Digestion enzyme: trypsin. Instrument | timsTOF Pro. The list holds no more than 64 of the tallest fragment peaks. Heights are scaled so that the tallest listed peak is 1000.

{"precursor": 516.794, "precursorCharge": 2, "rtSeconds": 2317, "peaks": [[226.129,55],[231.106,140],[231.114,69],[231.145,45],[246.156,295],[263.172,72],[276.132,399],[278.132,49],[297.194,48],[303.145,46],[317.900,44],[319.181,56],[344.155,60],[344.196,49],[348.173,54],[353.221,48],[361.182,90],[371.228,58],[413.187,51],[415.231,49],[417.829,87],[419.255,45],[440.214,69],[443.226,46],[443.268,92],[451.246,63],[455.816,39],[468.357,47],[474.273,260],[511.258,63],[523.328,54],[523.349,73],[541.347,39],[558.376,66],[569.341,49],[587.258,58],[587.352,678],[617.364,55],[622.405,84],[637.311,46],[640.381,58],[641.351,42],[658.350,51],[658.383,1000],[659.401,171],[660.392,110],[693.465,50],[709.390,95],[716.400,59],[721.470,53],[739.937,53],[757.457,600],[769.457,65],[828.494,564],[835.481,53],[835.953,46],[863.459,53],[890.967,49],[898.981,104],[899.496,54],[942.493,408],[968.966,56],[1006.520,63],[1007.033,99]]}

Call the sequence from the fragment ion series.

The precursor ion (m/z 516.794, charge 2+) has a neutral mass of 1031.573 Da.

y ladder from the C-terminus, baseline water + proton = 19.018:
y2 246.156: +227.138 = a gap, perhaps A + R, or L/I + N, or Q + V
y3 361.182: +115.026 = D
y4 474.273: +113.091 = L/I
y5 587.352: +113.079 = L/I
y6 658.383: +71.031 = A
y7 757.457: +99.074 = V
y8 828.494: +71.037 = A
Delta (MH+ - last y): 204.09 = a gap, perhaps F + G

Sequence with mass gaps: <204.09>AVALLD<227.138>. Each L may be isoleucine.

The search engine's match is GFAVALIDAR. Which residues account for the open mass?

204.09 = GF (calculated 204.090)
227.138 = AR (calculated 227.138)
Whole peptide: calculated 1031.576 Da, measured 1031.573.

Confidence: high
Identified fragments: 246.156 y2, 276.132 b3, 344.155 y3-NH3, 361.182 y3, 474.273 y4, 569.341 y5-H2O, 587.352 y5, 640.381 y6-H2O, 658.383 y6, 757.457 y7, 828.494 y8